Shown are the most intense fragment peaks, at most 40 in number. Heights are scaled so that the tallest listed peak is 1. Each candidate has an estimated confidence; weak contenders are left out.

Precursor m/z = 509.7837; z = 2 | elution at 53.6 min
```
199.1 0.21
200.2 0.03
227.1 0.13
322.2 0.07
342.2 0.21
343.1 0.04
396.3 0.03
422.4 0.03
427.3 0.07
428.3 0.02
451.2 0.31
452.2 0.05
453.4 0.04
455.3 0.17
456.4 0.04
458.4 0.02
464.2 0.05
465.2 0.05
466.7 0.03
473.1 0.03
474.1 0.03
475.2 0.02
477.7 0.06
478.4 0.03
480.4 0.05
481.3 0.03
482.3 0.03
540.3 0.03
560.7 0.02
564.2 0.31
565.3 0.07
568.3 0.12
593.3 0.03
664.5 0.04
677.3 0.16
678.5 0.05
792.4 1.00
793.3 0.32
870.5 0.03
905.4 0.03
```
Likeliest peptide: LIDLLEM(+15.99)R
P(correct): 0.99
Chemical formula: C44H79N11O14S | Monoisotopic mass: 1017.5529 Da | Share of listed intensity explained: 80% | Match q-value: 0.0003 | Organism: Trypanosoma cruzi | Neutral mass: 1017.553 Da
Explained peaks: 322.2 -> y2 | 451.2 -> y3 | 564.2 -> y4 | 677.3 -> y5 | 792.4 -> y6 | 905.4 -> y7 | 227.1 -> b2 | 342.2 -> b3 | 455.3 -> b4 | 568.3 -> b5 | 199.1 -> a2 | 540.3 -> a5 | 452.2 -> y3 13C | 456.4 -> b4 13C | 565.3 -> y4 13C | 678.5 -> y5 13C | 793.3 -> y6 13C

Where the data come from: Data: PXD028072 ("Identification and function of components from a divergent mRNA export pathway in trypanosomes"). Species: Trypanosoma cruzi Dm28c. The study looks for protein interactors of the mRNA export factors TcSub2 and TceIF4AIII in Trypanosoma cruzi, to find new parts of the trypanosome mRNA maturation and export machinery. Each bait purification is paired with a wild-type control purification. Sample details: strain: Dm28c; treatment: pull-down bait TcSub2. The proteins were cleaved with trypsin. Acquisition was done on LTQ Orbitrap XL ETD. Fragment m/z values are accurate only to about 0.5.